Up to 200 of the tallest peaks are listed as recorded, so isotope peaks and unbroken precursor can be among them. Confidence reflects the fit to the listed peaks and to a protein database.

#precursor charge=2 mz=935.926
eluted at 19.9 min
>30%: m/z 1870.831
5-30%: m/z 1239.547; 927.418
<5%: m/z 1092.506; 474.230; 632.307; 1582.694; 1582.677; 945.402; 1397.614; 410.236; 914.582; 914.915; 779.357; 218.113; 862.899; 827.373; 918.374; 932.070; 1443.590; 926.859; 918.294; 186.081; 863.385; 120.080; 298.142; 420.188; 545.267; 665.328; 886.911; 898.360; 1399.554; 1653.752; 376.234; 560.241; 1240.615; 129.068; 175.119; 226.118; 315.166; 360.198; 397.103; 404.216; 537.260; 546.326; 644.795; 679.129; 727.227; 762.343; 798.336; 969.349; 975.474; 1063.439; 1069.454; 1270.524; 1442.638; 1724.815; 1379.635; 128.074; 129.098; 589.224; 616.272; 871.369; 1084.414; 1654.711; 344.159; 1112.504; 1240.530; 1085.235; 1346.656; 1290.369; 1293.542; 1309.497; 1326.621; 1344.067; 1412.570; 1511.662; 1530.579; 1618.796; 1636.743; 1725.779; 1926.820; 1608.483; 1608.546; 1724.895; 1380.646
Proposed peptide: AVSGEKDEEFFSANAAAQ, 99%
Modifications: none
Chemical formula: C80H119N21O31
Calculated mass: 1869.8381 Da
Specificity: one end was not made by the enzyme
Assigned peaks: 120.080 immonium F | 218.113 y2+ | 315.166 b4+ | 344.159 internal SANA | 420.188 internal FSAN | 474.230 y5+ | 545.267 y6+ | 632.307 y7+ | 762.343 y8-NH3+ | 779.357 y8+ | 798.336 y15-H2O++ | 827.373 b16++ | 862.899 b17++ | 927.418 precursor-NH3++ | 945.402 b9+ | 1092.506 b10+ | 1239.547 b11+ | 1379.635 b13-H2O+ | 1380.646 b13-H2O+ 13C | 1397.614 b13+ | 1511.662 b14+ | 1582.694 b15+ | 1636.743 b16-NH3+ | 1653.752 b16+

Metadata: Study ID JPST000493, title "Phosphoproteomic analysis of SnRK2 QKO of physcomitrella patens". Recorded for this sample: organism: Physcomitrella patens. Proteins were cut into peptides with trypsin. The peptides were measured on TripleTOF 5600.